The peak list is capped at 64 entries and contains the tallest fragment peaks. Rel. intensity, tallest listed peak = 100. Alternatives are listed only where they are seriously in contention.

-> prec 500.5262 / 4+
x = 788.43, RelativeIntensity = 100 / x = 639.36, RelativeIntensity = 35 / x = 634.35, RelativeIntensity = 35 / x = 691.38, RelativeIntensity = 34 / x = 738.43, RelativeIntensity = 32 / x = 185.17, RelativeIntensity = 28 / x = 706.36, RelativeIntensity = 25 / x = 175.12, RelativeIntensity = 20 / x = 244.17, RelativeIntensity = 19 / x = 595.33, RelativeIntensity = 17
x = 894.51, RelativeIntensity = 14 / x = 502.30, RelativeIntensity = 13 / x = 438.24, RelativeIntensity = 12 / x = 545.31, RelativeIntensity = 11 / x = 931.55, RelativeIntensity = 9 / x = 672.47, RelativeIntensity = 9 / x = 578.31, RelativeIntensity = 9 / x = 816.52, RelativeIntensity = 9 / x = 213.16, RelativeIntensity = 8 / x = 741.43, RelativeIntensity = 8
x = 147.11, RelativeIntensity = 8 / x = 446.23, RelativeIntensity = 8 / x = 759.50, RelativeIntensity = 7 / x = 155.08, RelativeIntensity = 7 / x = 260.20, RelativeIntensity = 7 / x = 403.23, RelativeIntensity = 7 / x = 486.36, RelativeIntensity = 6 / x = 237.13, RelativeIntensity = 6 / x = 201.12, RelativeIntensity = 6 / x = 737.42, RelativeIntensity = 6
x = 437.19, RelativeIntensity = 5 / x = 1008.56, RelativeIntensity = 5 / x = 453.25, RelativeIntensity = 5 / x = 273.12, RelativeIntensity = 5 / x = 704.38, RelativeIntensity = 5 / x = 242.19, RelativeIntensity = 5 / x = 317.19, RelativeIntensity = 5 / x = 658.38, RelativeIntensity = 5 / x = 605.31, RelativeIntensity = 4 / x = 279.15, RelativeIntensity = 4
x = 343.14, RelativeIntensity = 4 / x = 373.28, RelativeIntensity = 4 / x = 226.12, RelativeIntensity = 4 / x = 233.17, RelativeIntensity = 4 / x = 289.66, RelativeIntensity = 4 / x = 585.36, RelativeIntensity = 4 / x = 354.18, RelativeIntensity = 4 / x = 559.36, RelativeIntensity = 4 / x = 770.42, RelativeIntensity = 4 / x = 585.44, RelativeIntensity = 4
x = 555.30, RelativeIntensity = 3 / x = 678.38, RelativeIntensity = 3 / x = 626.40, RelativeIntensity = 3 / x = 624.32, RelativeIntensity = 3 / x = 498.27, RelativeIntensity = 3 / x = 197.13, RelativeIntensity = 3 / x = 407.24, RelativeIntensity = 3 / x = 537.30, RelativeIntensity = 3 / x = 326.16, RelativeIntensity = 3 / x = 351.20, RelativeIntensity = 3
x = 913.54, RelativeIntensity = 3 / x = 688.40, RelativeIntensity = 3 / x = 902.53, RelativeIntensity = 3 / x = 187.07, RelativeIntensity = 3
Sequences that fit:
1) [Carbamidomethyl]-VIHGNQIATNGVVHVIDR, probability 50%
2) VIH[Carbamidomethyl]GNQIATNGVVHVIDR, probability 20%
3) another sequence or form, probability 30%
The doubt is over which residue is modified.
Precursor neutral mass: 1998.076 Da
Peak annotations, assuming the first:
y1 175.12
y3 403.23
y4 502.30
y5 639.36
y6 738.43
y8 894.51
y9 1008.56
y10++ 555.30
b3 407.24
b5 578.31
b5++ 289.66
b6 706.36
y2-NH3 273.12
a2 242.19
int VI-CO 185.17
int VI 213.16
int VH 237.13
int HGNQ 437.19

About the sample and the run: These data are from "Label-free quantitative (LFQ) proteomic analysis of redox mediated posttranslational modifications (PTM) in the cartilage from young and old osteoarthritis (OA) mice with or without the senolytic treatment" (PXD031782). Organism: Mus musculus. The sample: strain: C57BL/6; material: knee joint cartilage; health: osteoarthritis (anterior cruciate ligament transection). Enzymatic digestion was performed using trypsin. For these measurements the instrument was Q Exactive HF.